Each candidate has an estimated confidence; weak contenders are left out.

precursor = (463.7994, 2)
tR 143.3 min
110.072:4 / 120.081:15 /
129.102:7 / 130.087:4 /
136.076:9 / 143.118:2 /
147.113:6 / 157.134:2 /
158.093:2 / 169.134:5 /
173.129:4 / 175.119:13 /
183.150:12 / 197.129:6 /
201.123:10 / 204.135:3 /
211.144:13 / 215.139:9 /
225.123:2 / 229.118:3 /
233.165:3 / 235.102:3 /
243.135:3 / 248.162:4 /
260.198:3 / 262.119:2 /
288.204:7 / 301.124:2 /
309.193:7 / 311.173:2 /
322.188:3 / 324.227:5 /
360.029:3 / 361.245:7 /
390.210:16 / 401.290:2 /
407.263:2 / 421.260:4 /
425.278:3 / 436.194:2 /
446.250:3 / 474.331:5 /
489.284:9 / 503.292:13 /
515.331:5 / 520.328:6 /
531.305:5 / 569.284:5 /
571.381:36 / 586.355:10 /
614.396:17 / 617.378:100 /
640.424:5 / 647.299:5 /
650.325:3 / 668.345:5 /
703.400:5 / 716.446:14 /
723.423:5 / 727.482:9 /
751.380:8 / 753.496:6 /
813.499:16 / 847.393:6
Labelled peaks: 175.119 y1, 322.188 y2, 421.260 y3, 520.328 y4, 617.378 y5, 309.193 y5^2, 716.446 y6, 813.499 y7, 211.144 b2, 407.263 b4, 158.093 y1-NH3, 183.150 a2, 169.134 internal PV-CO, 197.129 internal PV, 120.081 imm F
Top candidate: LPVPVVFR
Confidence: high
Modifications: none; Calculated mass: 925.5749 Da; Precursor error: +10.1 ppm; Matched intensity: 42%; Bonds covered: 7 of 7; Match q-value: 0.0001; Source protein: Putative 50S ribosomal protein L16 (BN1205_087370, B9Q2A2); Organism: Toxoplasma gondii; Measured neutral mass: 925.584 Da; Order not shown by the fragments: none

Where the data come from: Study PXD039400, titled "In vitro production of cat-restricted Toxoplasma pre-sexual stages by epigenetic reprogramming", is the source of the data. Species in the dataset: Homo sapiens and Toxoplasma gondii RH. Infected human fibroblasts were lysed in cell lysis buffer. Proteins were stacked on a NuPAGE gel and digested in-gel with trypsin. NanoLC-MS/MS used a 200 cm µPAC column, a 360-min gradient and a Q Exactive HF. The sample: strain: RH AP2XII-1 mAID / AP2XI-2 mAID; material: infected human foreskin fibroblast cells; genotype: AP2XII-1 and AP2XI-2 conditional double knockdown (auxin-inducible degron); treatment: indole-3-acetic acid (AP2 depletion); time: 48 h; medium: DMEM with 10% fetal bovine serum. Cleaved with trypsin. Instrument for these spectra: Q Exactive HF.